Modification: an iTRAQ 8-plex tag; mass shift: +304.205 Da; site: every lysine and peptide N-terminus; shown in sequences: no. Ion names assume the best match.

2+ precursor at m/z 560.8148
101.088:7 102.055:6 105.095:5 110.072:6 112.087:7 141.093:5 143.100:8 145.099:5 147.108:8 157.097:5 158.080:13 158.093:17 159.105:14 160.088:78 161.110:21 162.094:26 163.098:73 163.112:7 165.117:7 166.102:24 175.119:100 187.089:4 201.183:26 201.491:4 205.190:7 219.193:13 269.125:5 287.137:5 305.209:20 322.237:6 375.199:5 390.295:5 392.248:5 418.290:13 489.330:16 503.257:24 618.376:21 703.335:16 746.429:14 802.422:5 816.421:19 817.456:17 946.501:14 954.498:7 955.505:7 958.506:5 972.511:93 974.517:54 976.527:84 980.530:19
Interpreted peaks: 175.119 [y1]; 375.199 [y3]; 503.257 [y4]; 703.335 [y6]; 418.290 [b1]; 489.330 [b2]; 618.376 [b3]; 746.429 [b4]; 817.456 [b5]; 946.501 [b6]; 158.093 [y1-NH3]; 287.137 [y2-NH3]; 390.295 [a1]; 102.055 [imm(E)]; 112.087 [imm(R-NH3)]; 305.209 [tag ion]
Shortlist:
1) LAEQAER: 0.99
PTMs: only the fixed ones
Monoisotopic mass: 1119.6191 Da
Precursor error: -3.6 ppm
Matched intensity: 31%
Bonds covered: 6 of 6
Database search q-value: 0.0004
Stretches of unproven order: none

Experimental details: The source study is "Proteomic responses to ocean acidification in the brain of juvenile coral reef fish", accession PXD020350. Biological source: Acanthochromis polyacanthus. The sample: material: whole brain; time: juvenile, 5 weeks old; extract: protein, tryptic peptides, SCX fractionated; mixed channels: control and elevated CO2 (short-term, long-term, inter-generational) for sensitive and tolerant parental phenotypes. Peptides were produced with trypsin as the protease. The data come from Q Exactive HF.